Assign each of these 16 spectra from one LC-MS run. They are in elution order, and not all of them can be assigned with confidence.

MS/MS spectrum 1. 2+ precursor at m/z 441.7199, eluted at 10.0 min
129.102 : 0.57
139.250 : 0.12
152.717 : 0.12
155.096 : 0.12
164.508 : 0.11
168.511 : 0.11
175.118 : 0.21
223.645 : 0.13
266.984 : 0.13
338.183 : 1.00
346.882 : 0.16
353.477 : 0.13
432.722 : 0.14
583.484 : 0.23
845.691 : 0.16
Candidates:
1) KAETDYR - toss-up, 55%
2) other - toss-up, 45%
Labelled peaks: y1 = 175.118 | y2 = 338.183 | precursor-H2O++ = 432.722

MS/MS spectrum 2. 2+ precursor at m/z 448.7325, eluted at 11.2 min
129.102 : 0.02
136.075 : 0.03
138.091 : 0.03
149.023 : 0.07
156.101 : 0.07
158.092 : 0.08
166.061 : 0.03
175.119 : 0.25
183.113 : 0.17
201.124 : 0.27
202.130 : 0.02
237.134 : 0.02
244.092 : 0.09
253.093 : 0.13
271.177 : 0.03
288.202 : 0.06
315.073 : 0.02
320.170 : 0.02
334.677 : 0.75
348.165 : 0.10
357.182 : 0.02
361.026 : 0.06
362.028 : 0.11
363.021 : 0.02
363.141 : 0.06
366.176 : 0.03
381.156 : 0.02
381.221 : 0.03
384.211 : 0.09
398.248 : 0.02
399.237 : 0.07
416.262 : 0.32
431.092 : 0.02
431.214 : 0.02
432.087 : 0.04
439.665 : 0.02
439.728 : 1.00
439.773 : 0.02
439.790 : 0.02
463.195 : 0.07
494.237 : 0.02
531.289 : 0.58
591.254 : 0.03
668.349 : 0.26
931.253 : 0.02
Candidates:
1) EVHDQIR - near certain, 98%
Labelled peaks: y1-NH3 = 158.092 | y1 = 175.119 | a2 = 201.124 | a2 iso1 = 202.130 | VH internal = 237.134 | DQ internal = 244.092 | HD internal = 253.093 | y2-NH3 = 271.177 | y2 = 288.202 | y5++ = 334.677 | b3-H2O = 348.165 | b3 = 366.176 | y6++ = 384.211 | y3-H2O = 398.248 | y3-NH3 = 399.237 | y3 = 416.262 | precursor-H2O++ = 439.728 | b4-H2O = 463.195 | HDQI internal = 494.237 | y4 = 531.289 | b5-H2O = 591.254 | y5 = 668.349

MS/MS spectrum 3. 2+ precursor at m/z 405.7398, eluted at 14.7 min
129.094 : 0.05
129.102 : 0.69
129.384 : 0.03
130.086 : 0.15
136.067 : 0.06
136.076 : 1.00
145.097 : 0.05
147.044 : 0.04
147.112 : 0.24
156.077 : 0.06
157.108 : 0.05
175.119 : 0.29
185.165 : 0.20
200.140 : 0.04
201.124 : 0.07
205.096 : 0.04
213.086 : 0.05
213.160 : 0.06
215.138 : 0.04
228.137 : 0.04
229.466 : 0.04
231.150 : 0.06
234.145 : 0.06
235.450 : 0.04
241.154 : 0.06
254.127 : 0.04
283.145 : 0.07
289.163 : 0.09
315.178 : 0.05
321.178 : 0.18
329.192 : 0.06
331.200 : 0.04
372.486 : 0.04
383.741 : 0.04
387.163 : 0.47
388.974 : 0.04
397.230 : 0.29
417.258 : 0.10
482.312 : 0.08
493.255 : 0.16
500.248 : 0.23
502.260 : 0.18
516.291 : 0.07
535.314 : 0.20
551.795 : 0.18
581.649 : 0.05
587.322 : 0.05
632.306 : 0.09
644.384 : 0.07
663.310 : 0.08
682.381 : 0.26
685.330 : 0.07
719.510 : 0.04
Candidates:
1) KFTISSK - likely, 80%
2) other - long shot, 20%
Labelled peaks: y1-H2O = 129.102 | y1-NH3 = 130.086 | y1 = 147.112 | y2 = 234.145 | y3 = 321.178 | precursor-NH3++ = 397.230 | y5 = 535.314 | y6 = 682.381
Looks chimeric with: RDDIANINRK/3 at m/z 405.56, with b3 = 387.163 | y3 = 417.258 | b4 = 500.248 | y5 = 644.384 | b6 = 685.330

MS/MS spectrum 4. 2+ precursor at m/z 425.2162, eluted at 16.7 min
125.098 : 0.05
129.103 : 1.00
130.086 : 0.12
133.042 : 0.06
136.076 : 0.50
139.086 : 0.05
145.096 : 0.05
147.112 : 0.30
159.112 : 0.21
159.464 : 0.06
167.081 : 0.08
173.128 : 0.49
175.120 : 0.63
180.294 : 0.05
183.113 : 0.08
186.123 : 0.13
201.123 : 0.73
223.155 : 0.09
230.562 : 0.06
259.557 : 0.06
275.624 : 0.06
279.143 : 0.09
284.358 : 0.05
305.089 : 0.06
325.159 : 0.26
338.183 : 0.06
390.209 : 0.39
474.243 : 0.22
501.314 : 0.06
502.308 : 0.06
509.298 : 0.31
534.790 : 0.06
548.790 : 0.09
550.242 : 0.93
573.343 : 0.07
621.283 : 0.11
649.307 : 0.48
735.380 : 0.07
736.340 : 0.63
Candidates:
1) LSVC[+57.0215]GSAR - very likely, 90%
Labelled peaks: Imm-C(cam) = 133.042 | a2 = 173.128 | y1 = 175.120 | b2-H2O = 183.113 | b2 = 201.123 | y5++ = 275.624 | C[+57.0215]GS internal = 305.089 | y6++ = 325.159 | y4 = 390.209 | y5 = 550.242 | y6 = 649.307 | y7 = 736.340

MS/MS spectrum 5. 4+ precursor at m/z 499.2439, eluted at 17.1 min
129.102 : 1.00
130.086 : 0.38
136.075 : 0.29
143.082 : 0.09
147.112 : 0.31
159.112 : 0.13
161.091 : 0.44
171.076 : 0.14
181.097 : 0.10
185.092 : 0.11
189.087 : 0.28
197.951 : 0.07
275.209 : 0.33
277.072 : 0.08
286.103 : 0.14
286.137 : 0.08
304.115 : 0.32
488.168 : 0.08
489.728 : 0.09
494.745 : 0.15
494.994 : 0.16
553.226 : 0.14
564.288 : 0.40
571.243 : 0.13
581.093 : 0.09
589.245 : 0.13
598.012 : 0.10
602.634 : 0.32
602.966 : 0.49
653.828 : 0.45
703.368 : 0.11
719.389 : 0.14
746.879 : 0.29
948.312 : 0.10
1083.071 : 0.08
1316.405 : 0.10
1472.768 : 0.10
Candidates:
1) TSDPTSVDNTEKDDTIKK - very likely, 90%
Labelled peaks: y1-H2O = 129.102 | y1-NH3 = 130.086 | y1 = 147.112 | a2 = 161.091 | b2-H2O = 171.076 | b2 = 189.087 | y2 = 275.209 | b3-H2O = 286.103 | b3 = 304.115 | precursor-H2O++++ = 494.745 | precursor-NH3++++ = 494.994 | y15+++ = 564.288 | b6-H2O = 571.243 | b6 = 589.245 | y16+++ = 602.634 | y16+++ iso1 = 602.966 | y11++ = 653.828 | y12++ = 703.368 | y6 = 719.389 | y13++ = 746.879

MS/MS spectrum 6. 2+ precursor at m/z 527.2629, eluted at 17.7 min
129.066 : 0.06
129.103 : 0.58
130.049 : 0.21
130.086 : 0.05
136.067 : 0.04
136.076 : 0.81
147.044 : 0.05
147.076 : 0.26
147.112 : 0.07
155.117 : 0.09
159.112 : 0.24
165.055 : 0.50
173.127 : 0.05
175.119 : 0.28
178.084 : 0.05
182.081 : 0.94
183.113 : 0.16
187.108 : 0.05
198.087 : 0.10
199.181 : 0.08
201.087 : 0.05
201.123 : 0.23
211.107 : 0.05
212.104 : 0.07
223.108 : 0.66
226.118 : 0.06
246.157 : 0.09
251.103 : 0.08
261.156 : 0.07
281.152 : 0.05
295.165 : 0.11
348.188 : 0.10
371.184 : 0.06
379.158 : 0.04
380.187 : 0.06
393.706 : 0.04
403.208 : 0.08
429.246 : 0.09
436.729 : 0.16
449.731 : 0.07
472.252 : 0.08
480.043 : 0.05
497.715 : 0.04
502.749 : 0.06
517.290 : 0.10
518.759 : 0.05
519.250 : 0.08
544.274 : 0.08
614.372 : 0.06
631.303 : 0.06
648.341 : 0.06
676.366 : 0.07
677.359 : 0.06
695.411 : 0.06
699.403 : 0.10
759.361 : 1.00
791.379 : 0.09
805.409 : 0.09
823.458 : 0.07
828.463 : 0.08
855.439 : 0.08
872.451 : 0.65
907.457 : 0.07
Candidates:
1) KAAEGSSQIY - toss-up, 50%
2) other - toss-up, 50%
Labelled peaks: Imm-Y = 136.076 | y1 = 182.081 | b2-NH3 = 183.113 | AE internal = 201.087 | y2 = 295.165 | b8-H2O++ = 371.184 | b8++ = 380.187 | b9++ = 436.729 | precursor-NH3++ = 518.759 | b6 = 544.274 | b7 = 631.303 | b8 = 759.361 | b9 = 872.451

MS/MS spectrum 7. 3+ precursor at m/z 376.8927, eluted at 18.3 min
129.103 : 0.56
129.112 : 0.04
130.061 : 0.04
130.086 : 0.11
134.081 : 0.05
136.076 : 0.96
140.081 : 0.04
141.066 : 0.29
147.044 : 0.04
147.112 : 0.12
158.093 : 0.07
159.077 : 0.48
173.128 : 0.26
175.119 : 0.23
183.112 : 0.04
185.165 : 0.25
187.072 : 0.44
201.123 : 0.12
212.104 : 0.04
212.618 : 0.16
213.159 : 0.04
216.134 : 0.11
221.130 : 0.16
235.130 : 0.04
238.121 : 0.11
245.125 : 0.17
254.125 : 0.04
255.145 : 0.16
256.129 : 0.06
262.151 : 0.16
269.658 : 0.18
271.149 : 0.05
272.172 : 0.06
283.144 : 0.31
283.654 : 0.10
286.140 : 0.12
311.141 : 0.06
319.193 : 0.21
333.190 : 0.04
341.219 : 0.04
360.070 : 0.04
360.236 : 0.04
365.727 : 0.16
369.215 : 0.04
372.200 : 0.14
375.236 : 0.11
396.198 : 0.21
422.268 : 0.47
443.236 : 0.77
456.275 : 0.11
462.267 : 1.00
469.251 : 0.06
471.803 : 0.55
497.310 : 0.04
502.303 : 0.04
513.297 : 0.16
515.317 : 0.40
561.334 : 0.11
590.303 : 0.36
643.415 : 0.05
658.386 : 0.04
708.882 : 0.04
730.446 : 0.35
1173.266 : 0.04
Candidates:
1) GEVISKPGTIK - very likely, 95%
Labelled peaks: y1-H2O = 129.103 | y1-NH3 = 130.086 | y1 = 147.112 | a2 = 159.077 | b2 = 187.072 | y4-NH3++ = 201.123 | PGT-H2O internal = 238.121 | PGT internal = 256.129 | b3 = 286.140 | y7++ = 365.727 | PGTI internal = 369.215 | y8++ = 422.268 | y9++ = 471.803 | y5-H2O = 497.310 | y5 = 515.317 | y6 = 643.415 | y7 = 730.446
Looks chimeric with: TNRPPVSISR/3 at m/z 376.22, with y1 = 175.119 | y2 = 262.151 | b3 = 372.200 | y3 = 375.236 | y4 = 462.267 | b4 = 469.251 | y5 = 561.334 | y6 = 658.386

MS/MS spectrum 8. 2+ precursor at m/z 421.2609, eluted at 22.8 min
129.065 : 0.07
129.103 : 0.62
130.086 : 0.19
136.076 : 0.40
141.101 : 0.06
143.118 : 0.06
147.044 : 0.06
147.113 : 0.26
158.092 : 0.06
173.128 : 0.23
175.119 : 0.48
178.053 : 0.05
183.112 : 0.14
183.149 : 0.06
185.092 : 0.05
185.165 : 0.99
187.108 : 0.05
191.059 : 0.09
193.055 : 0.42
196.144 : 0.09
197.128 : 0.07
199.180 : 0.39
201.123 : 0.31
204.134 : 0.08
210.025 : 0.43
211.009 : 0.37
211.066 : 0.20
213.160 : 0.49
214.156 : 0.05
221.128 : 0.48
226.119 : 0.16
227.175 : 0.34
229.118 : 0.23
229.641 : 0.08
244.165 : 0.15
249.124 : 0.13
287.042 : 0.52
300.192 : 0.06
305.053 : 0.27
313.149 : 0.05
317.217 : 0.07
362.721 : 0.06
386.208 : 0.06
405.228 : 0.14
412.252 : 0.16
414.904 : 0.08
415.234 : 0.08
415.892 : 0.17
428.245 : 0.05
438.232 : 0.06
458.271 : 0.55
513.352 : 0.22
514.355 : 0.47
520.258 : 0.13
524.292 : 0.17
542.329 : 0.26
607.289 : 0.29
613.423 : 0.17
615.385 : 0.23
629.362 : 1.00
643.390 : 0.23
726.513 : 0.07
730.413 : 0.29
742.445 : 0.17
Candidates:
1) VLSPQLGK - very likely, 85%
2) other - long shot, 15%
Labelled peaks: y1-H2O = 129.103 | y1-NH3 = 130.086 | y1 = 147.113 | a2 = 185.165 | y2-NH3 = 187.108 | y2 = 204.134 | b2 = 213.160 | b3 = 300.192 | SPQ internal = 313.149 | y3 = 317.217 | y7-H2O++ = 362.721 | precursor-H2O++ = 412.252 | y4-NH3 = 428.245 | y5 = 542.329 | y6 = 629.362 | y7 = 742.445

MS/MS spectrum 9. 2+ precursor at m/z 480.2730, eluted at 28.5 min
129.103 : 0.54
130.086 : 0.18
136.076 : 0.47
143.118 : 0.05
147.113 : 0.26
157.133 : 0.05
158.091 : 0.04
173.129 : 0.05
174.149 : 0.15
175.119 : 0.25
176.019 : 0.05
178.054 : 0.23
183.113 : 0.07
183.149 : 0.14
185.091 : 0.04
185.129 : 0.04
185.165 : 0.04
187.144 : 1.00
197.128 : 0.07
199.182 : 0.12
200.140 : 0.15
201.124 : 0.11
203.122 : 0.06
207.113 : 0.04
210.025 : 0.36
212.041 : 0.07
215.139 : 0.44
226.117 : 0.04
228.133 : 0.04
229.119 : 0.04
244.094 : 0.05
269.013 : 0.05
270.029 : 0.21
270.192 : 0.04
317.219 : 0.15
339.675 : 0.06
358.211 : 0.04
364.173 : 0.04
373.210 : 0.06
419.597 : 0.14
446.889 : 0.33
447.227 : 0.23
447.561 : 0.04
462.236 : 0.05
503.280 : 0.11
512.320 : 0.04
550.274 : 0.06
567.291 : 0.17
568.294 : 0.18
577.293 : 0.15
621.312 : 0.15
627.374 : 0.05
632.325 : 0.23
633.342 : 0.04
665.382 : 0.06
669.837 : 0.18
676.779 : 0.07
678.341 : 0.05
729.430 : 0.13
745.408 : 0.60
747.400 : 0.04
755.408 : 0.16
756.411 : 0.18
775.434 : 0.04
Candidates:
1) TLIEADGLK - likely, 80%
2) other - long shot, 20%
Labelled peaks: y1-H2O = 129.103 | y1-NH3 = 130.086 | y1 = 147.113 | a2 = 187.144 | b2-H2O = 197.128 | b2 = 215.139 | ADG internal = 244.094 | y3 = 317.219 | y7++ = 373.210 | y5 = 503.280 | y6 = 632.325 | y7 = 745.408

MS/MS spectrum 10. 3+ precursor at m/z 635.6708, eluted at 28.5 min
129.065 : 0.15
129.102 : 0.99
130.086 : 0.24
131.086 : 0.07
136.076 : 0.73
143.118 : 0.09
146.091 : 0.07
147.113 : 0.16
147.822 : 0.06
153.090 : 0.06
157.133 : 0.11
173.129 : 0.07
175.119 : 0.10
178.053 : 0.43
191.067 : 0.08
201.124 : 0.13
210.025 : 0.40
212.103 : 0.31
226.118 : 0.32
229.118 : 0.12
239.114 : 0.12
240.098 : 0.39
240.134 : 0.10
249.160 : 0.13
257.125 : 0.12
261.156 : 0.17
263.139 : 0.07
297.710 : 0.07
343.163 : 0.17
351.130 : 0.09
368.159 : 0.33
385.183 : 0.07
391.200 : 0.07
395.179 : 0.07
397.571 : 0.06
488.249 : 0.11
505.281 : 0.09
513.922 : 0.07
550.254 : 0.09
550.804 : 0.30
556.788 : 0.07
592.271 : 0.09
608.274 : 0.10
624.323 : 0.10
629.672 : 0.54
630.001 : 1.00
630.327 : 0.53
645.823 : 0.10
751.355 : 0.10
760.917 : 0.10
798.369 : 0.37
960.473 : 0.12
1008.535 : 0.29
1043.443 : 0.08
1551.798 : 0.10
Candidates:
1) QQQQQQKPNYLLFNK - very likely, 90%
Labelled peaks: y1-H2O = 129.102 | y1-NH3 = 130.086 | Imm-Y = 136.076 | y1 = 147.113 | PN internal = 212.103 | b2-H2O = 239.114 | b2-NH3 = 240.098 | b2 = 257.125 | y2 = 261.156 | b3-NH3 = 368.159 | b3 = 385.183 | y3-NH3 = 391.200 | PNYL internal = 488.249 | precursor-H2O+++ = 629.672 | precursor-NH3+++ = 630.001 | b6-H2O = 751.355 | y12++ = 760.917

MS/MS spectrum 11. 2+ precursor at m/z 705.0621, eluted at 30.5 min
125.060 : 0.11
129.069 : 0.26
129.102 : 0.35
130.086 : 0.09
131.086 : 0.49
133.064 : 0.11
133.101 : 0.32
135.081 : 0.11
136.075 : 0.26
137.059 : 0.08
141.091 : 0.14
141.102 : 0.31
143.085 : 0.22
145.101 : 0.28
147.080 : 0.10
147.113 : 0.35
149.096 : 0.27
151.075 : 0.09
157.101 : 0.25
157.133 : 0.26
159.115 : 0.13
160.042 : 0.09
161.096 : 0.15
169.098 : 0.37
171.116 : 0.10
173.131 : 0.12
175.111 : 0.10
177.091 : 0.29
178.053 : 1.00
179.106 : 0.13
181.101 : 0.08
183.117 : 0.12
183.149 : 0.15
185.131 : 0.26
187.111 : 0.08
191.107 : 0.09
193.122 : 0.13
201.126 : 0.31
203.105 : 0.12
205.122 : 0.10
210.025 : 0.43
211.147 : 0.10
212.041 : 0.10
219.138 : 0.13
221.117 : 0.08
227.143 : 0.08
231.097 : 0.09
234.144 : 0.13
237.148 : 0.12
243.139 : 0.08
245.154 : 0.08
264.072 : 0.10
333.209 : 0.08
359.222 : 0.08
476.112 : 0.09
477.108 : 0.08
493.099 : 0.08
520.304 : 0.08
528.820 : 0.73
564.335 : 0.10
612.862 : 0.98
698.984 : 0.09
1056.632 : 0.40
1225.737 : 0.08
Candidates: not identified

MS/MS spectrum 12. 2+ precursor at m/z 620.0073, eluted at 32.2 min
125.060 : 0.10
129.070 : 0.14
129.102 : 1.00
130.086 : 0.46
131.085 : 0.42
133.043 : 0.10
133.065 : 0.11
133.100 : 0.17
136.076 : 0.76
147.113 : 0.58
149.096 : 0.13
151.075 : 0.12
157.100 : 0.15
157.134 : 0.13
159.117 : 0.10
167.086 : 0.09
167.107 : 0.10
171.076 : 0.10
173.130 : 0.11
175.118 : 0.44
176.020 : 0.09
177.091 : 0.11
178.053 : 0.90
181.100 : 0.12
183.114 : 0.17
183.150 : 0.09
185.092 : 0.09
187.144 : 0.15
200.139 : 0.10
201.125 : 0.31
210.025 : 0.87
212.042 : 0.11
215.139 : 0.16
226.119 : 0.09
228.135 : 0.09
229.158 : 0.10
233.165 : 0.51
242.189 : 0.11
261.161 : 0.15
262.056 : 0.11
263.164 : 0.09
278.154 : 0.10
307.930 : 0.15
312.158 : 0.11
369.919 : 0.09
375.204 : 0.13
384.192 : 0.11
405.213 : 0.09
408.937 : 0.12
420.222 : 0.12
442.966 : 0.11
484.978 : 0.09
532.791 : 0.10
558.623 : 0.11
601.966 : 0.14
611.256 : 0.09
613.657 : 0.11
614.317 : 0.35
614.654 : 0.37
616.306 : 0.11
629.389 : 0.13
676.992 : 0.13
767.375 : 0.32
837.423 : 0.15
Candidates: unassigned

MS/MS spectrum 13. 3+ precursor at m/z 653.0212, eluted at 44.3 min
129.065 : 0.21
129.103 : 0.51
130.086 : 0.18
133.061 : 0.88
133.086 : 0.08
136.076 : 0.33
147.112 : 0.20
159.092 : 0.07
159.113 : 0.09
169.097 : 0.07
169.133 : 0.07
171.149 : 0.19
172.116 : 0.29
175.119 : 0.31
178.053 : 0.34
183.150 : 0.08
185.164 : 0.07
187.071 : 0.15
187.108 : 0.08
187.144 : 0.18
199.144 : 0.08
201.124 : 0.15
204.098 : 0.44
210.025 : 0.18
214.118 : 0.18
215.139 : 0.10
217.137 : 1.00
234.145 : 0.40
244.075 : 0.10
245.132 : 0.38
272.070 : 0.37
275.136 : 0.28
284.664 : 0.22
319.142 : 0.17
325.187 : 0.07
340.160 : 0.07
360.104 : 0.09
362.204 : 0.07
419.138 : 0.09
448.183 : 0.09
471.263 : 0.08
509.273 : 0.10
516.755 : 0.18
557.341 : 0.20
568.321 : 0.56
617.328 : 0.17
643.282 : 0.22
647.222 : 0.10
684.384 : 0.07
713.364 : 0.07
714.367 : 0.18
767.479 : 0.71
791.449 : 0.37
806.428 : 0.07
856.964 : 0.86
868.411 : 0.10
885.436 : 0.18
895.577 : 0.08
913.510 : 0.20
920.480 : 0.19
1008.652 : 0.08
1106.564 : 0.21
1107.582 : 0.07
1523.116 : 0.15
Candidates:
1) MLMTLDEDLKPLPVSVR - near certain, 99%
Labelled peaks: y1 = 175.119 | a2 = 217.137 | b2 = 245.132 | DED internal = 360.104 | y5 = 557.341 | y12++ = 684.384 | y7 = 767.479 | y14++ = 791.449 | y15++ = 856.964 | y8 = 895.577 | y16++ = 913.510 | y9 = 1008.652

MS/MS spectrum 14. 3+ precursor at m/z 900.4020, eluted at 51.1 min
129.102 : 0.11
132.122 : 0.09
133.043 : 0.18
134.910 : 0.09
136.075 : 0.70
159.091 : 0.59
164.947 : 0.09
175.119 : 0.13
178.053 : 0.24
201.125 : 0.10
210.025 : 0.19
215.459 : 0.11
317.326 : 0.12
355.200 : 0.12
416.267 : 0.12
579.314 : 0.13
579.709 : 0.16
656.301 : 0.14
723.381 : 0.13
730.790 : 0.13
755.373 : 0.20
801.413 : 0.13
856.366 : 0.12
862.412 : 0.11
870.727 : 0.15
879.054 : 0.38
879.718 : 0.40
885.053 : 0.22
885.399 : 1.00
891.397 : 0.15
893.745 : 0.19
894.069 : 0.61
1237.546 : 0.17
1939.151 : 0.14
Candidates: unknown

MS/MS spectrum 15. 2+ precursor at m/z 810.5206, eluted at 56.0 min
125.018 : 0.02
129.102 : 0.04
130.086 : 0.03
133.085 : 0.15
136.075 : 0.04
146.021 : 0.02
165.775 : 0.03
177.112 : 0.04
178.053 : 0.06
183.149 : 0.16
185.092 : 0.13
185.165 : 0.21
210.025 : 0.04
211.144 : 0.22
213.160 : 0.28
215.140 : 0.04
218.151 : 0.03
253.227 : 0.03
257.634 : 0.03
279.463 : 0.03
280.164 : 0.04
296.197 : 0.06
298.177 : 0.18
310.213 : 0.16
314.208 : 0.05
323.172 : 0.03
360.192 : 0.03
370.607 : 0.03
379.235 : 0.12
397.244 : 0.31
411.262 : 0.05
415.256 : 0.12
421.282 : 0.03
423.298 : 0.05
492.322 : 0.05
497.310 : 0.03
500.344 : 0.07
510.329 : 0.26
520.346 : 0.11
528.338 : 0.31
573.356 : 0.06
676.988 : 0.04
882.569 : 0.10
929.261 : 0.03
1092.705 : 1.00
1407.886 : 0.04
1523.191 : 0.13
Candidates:
1) VITTLPLPLVIIEAK - near certain, 98%
Labelled peaks: y1-H2O = 129.102 | y1-NH3 = 130.086 | LP-CO internal = 183.149 | a2 = 185.165 | LP internal = 211.144 | b2 = 213.160 | IT internal = 215.140 | y2 = 218.151 | b3-H2O = 296.197 | PLV internal = 310.213 | b3 = 314.208 | b4-H2O = 397.244 | b4 = 415.256 | LPLP internal = 421.282 | LPLV internal = 423.298 | a5 = 500.344 | b5-H2O = 510.329 | b5 = 528.338 | y8 = 882.569 | y10 = 1092.705 | y13 = 1407.886

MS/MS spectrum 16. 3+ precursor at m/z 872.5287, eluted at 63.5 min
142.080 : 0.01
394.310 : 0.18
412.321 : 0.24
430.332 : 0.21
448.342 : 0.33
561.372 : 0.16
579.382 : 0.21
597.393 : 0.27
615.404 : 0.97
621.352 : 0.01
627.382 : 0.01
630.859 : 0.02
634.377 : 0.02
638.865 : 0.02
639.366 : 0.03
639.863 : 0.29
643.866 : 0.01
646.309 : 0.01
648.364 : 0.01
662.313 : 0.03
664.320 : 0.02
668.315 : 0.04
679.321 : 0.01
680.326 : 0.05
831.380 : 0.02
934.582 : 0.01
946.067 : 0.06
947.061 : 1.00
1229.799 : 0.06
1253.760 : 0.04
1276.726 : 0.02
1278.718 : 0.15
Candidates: unidentified

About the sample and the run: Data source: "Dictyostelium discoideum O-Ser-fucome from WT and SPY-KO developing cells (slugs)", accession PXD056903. Organism of origin: Dictyostelium discoideum. The sample: strain: AX3; genotype: wild type; treatment: immunoprecipitation with anti-O-Ser-fucose antibody; extract: anti-FOS immunoprecipitate. Proteolysis: trypsin. Instrument used: Q Exactive Plus. Fragmentation used: HCD.